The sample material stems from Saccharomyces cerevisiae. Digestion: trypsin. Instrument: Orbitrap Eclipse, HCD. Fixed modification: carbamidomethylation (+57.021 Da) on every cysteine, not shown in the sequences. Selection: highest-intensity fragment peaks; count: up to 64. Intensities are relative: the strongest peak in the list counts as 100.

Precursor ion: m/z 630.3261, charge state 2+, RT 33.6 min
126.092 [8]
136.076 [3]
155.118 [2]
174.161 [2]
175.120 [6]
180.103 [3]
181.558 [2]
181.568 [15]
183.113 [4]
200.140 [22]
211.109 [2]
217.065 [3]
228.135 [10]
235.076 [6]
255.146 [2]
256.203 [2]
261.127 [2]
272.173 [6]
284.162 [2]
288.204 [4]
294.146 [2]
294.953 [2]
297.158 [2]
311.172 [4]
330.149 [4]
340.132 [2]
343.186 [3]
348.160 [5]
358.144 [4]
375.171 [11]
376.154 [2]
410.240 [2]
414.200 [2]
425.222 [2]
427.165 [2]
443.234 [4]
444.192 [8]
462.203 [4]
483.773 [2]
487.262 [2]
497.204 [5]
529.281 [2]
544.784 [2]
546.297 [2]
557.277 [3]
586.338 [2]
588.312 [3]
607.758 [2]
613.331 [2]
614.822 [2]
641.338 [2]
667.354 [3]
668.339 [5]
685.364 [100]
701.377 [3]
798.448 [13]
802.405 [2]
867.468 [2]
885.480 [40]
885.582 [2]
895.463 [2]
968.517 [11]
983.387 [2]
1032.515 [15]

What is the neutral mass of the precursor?
1258.638 Da [(m/z − 1.00728) × 2].

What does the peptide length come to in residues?
11 residues long.

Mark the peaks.
175.120 is y1 +R, 272.173 is y2 +P, 487.262 is y4 +NT, 588.312 is y5 +T, 685.364 is y6 +P, 343.186 is y6^2+, 798.448 is y7 +L, 885.480 is y8 +S, 1032.515 is y9 +M[Oxidation], 228.135 is b2 +NL, 375.171 is b3 +M[Oxidation], 462.203 is b4 +S, 255.146 is y2-17, 667.354 is y6-18, 668.339 is y6-17, 867.468 is y8-18, 968.517 is y9-64, 211.109 is b2-17, 311.172 is b3-64, 358.144 is b3-17, 444.192 is b4-18, 557.277 is b5-18, 200.140 is a2, 217.065 is internal-M[Oxidation]S-18, 235.076 is internal-M[Oxidation]S, 261.127 is internal-LM[Oxidation], 330.149 is internal-LM[Oxidation]S-18, 348.160 is internal-LM[Oxidation]S, 414.200 is internal-PTNT

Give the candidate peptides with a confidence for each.
NLM[Oxidation]SLPTNTPR
Reliability: near certain, 99%

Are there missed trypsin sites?
The peptide contains none.

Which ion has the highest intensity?
The peak at m/z 685.364 is y6: the last 6 residues (PTNTPR), charge 1+.